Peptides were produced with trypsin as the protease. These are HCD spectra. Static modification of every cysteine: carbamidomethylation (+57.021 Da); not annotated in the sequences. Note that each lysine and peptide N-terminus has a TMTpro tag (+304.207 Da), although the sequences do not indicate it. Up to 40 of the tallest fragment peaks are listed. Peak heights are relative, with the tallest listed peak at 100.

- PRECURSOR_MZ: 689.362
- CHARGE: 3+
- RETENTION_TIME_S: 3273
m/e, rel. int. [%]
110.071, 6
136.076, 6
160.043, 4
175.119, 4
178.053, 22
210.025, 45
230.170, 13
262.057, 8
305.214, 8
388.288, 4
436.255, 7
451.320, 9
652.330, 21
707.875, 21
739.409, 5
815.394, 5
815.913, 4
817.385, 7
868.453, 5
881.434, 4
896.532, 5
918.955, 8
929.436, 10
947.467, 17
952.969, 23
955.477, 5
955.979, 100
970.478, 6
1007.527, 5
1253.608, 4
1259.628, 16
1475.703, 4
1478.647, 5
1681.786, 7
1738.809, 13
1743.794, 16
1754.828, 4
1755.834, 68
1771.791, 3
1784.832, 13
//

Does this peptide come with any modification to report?
No, nothing to report.

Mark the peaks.
imm. Y = 136.08; whole tag = 305.21; b1 = 436.26; y1 = 451.32; b3 = 652.33; y8(2+) = 707.88; y3 = 739.41; b4 = 815.39; y10(2+) = 815.91; y4 = 868.45; b5 = 929.44; y5-NH3 = 1007.53

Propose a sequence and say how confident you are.
MTDYNIRECQK
Conf.: 99%

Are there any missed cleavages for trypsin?
1 found, after R7.

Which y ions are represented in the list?
y1, y3, y4, y8 and y10.

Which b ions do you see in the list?
b1, b3, b4 and b5.